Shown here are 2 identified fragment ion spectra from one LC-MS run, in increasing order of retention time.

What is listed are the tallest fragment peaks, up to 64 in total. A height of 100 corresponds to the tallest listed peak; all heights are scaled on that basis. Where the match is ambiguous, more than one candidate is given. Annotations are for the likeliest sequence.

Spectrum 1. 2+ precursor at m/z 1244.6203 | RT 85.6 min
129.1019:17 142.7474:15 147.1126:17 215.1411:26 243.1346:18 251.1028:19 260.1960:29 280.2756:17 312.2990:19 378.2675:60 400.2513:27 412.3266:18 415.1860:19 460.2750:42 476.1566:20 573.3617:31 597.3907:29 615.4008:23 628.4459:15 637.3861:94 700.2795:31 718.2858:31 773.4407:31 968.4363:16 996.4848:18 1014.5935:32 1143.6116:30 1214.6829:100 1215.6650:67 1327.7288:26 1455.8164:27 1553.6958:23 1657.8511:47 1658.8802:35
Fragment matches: y1 = 147.11; y2 = 260.20; y4 = 460.28; y5 = 573.36; y7 = 773.44; y9 = 1014.59; y10 = 1143.61; y11 = 1214.68; y12 = 1327.73; y13 = 1455.82; y15 = 1657.85; b2 = 243.13; b4 = 415.19; b7 = 718.29; y1-H2O = 129.10; b7-H2O = 700.28; a2 = 215.14
Top hit: LEGDSTDLSDQIAELQAQ[Deamidated]IAELK [0.95]
Bonds covered: 14 of 22 | Protein: Myosin-9 (MYH9, P35579) | Protein's organism: Homo sapiens | Order not fixed by the main ion series: L1-E2, G3-D4, S5-D7, S9-D10, L15-Q16, A17-Q18, A20-E21

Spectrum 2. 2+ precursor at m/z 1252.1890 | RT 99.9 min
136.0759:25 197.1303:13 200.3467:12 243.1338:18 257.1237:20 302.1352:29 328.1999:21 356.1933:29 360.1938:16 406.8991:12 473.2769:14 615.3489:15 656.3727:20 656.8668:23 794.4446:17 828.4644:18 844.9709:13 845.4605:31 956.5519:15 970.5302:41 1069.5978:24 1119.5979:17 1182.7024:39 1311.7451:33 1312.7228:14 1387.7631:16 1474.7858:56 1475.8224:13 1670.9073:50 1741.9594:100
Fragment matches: b5 = 356.19; b9 = 828.46; b11 = 970.53; b12 = 1069.60; b13 = 1182.70; b14 = 1311.75; b15 = 1474.79; b17-H2O = 1670.91; b18-H2O = 1741.96; a5 = 328.20; int(PV) = 197.13; int(LE) = 243.13; int(GAGA) = 257.12; int(TAE) = 302.14; int(PVY) = 360.19; int(PVYL) = 473.28; int(PVYLAA) = 615.35; Y immonium = 136.08
Top hit: VGAGAPVYLAAVLEYLTAEILELAG [0.90]
Bonds covered: 7 of 24 | Order not fixed by the main ion series: V1-A5, P6-L9, L16-G25

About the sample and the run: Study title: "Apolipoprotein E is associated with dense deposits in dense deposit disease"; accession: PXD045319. In terms of species, the sample is from Homo sapiens. The study compares the glomerular proteome of two forms of C3 glomerulopathy, dense deposit disease and C3 glomerulonephritis, to explain why deposits appear dense only in dense deposit disease. Glomeruli were laser-microdissected from kidney biopsies of patient cases and controls and analysed by label-free LC-MS/MS. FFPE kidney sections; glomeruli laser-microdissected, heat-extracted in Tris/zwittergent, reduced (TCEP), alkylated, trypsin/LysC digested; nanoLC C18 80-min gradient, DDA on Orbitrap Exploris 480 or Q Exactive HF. The digesting enzyme was trypsin.